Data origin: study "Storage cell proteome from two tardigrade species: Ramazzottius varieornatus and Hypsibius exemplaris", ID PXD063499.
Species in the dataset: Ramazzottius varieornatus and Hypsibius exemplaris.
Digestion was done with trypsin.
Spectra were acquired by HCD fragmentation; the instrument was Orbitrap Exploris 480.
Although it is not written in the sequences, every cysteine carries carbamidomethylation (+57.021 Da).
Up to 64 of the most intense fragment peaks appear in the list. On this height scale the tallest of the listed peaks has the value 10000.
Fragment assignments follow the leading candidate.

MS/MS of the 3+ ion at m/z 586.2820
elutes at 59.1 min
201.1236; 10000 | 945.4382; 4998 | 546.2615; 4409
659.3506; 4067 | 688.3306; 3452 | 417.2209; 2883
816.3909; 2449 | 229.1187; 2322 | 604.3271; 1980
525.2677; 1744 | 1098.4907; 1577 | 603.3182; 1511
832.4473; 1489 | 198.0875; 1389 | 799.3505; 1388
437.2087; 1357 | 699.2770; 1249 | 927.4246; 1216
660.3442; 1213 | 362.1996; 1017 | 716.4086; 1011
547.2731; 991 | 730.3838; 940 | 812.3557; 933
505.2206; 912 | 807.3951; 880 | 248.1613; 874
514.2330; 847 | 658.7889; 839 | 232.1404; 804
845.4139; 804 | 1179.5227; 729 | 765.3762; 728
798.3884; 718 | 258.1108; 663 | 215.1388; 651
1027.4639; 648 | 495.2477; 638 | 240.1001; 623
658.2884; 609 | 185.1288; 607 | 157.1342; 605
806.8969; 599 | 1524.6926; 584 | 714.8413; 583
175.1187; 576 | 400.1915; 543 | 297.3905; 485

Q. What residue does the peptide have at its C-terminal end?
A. That is arginine (R).

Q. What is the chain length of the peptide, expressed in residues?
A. The peptide is 17 residues long.

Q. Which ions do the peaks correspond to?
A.
175.1187: y1
232.1404: y2
417.2209: y4
546.2615: y5
659.3506: y6
730.3838: y7
845.4139: y8
658.2884: y12^2
714.8413: y13^2
806.8969: y15^2
765.3762: b8
1027.4639: b10
514.2330: b10^2
1098.4907: b11
400.1915: y4-NH3
1524.6926: y14-NH3
798.3884: y15-NH3^2
198.0875: b3-H2O
505.2206: b10-H2O^2
658.7889: y12^2 13C
807.3951: y15^2 13C

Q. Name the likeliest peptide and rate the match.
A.
#1 GSAILHGEM[Oxidation]DALENAGR (0.99)